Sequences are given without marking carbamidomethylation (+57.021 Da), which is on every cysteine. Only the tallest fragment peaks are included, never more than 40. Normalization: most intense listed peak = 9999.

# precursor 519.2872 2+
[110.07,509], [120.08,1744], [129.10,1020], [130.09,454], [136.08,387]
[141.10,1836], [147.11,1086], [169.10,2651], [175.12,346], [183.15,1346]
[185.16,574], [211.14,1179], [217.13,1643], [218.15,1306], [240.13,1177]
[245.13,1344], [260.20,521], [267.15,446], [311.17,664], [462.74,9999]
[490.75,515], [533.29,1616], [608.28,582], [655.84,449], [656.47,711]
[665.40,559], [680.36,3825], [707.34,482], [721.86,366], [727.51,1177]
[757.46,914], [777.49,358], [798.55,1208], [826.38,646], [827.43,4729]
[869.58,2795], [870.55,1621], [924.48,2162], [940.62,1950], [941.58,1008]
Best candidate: LPFFSVEAK - almost certain
PTMs: none | Formula: C51H76N10O13 | Monoisotopic mass: 1036.5593 Da | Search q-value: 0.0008 | Observed mass: 1036.560 Da | Order taken from the database: S5-E7
Labelled peaks: 120.08 immonium F, 129.10 y1-H2O, 130.09 y1-NH3, 147.11 y1, 183.15 a2, 211.14 b2, 217.13 internal PF-CO, 218.15 y2, 245.13 internal PF, 267.15 y5(2+), 462.74 y8(2+), 533.29 y5, 680.36 y6, 707.34 internal PFFSVE, 827.43 y7, 924.48 y8

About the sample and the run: Sample details: run type: standard; material: synthetic tryptic peptide pool. Spectra from Orbitrap Fusion ETD, fragmentation method HCD. Material: synthetic peptides.